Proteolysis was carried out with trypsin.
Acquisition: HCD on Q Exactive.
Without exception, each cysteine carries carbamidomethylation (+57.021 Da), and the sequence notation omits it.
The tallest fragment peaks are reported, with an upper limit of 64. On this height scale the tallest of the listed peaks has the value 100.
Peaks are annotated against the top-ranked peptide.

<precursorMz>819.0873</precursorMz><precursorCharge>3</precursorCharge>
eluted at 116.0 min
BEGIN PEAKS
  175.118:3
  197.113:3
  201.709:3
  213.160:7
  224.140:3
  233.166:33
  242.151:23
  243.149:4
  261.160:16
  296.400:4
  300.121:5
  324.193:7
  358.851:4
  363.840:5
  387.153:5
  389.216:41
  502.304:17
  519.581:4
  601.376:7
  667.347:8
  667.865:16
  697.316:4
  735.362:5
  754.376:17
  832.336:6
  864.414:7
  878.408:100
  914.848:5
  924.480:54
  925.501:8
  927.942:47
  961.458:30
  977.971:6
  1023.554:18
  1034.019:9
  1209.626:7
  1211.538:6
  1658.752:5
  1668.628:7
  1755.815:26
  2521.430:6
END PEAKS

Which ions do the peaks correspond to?
878.408 is y_15^2, 924.480 is y_8, 927.942 is y_16^2, 389.216 is b_3, 233.166 is a_2, 1755.815 is y_15, 242.151 is int LQ, 1023.554 is y_9, 502.304 is b_4, 754.376 is y_6, 261.160 is b_2, 1034.019 is y_18^2, 667.347 is y_5, 601.376 is b_5, 1209.626 is y_10, 213.160 is int LV, 300.121 is int PSD, 1658.752 is y_14, 387.153 is int PSDS, 243.149 is b_2-H2O

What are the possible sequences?
FLQLVVPSDSCWVGLSYDNKK (confidence 99%)

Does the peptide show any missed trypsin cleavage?
Yes: after K20 (1 in all).